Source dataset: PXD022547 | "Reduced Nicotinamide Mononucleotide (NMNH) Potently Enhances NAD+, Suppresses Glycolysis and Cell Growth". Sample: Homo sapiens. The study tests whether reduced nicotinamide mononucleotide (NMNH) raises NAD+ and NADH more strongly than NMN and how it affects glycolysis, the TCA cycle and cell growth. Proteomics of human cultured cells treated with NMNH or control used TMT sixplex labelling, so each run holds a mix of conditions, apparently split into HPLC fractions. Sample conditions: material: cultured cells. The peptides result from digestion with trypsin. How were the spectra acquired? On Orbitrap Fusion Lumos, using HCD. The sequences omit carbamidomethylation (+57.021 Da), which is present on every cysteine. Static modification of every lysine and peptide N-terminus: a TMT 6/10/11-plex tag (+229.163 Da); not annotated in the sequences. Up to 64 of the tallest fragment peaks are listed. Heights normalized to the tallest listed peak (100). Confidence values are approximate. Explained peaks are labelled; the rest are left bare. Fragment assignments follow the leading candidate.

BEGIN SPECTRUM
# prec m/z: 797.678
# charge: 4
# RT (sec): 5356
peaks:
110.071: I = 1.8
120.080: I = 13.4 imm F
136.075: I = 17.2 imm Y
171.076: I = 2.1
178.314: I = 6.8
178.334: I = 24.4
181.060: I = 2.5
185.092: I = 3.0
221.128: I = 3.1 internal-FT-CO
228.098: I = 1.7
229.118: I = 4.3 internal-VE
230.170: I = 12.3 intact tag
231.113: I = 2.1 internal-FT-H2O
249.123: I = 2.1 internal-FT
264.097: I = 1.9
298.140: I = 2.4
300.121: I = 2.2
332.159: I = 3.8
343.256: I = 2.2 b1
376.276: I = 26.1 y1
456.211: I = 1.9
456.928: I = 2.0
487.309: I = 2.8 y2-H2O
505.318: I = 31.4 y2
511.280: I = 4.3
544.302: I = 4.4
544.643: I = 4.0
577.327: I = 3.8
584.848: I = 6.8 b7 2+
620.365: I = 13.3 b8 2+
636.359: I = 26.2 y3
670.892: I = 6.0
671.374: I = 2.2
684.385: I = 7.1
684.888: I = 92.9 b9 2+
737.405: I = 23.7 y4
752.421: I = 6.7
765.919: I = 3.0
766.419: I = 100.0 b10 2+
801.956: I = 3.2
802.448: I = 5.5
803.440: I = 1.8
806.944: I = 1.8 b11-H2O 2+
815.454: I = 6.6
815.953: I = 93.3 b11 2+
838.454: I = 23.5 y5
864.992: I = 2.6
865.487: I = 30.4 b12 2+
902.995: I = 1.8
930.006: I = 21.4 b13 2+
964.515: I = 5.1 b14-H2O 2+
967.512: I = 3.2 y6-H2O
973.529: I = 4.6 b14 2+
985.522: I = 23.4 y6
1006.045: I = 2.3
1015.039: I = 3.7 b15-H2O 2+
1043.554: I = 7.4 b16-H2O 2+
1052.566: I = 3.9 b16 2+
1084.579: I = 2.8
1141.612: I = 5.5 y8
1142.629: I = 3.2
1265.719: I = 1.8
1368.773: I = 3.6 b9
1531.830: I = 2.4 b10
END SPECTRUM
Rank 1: IKWGD[Dehydrated]AGAEYVVESTGVFTTMEK
Certainty: moderate
Other possibilities: none found